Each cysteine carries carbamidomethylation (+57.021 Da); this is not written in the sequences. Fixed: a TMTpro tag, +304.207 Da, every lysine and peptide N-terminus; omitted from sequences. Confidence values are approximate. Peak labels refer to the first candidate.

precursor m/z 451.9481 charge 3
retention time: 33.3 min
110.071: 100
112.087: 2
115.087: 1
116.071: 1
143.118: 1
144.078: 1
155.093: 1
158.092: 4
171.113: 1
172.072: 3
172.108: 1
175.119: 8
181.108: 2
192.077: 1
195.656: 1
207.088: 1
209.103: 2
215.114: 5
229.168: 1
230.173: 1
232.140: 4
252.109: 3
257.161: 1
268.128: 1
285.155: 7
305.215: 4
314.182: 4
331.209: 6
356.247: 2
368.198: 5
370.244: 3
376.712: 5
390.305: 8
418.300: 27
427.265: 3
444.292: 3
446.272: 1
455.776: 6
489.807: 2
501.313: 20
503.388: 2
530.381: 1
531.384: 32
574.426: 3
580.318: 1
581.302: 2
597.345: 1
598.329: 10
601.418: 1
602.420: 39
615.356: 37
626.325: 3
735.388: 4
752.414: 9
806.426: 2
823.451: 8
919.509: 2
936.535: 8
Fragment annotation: {"y(1)": 175.119, "y(2)": 232.140, "y(3)": 331.209, "y(4)": 444.292, "y(5)": 501.313, "y(6)": 615.356, "y(7)": 752.414, "y(7)++": 376.712, "y(8)": 823.451, "y(9)": 936.535, "b(1)": 418.300, "b(2)": 531.384, "b(3)": 602.420, "b(4)++": 370.244, "b(5)++": 427.265, "b(6)++": 455.776, "y(1)-NH3": 158.092, "y(2)-NH3": 215.114, "y(3)-NH3": 314.182, "y(6)-NH3": 598.329, "y(7)-NH3": 735.388, "y(7)-NH3++": 368.198, "y(8)-NH3": 806.426, "y(9)-NH3": 919.509, "a(1)": 390.305, "a(2)": 503.388, "a(3)": 574.426, "parent-NH3+++": 446.272, "internal GL-CO": 143.118, "internal NG-CO": 144.078, "internal GL": 171.113, "internal NG": 172.072, "internal AH-CO": 181.108, "internal AH": 209.103, "internal HN": 252.109, "internal NGL": 285.155, "immonium H": 110.071, "immonium R-NH3": 112.087, "whole tag": 305.215}
Best candidate: ILAHNGLVGR, probability 0.99
Molecular formula: C54[13C]7H105N17[15N]2O15 | Monoisotopic mass: 1352.8213 Da | Error: +0.9 ppm | Intensity explained: 94% | Cleavages seen: 9 of 9 | From protein: Insulin-like growth factor 2 mRNA-binding protein 2 (IGF2BP2, Q9Y6M1) | Position in protein: 279-288 | Measured neutral mass: 1352.822 Da | Residues the ladder does not order: none

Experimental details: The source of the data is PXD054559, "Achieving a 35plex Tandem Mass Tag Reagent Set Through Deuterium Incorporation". The sample analysed here came from Homo sapiens. Experimental condition: material: cells. Digest: trypsin. MS/MS fragmentation: HCD.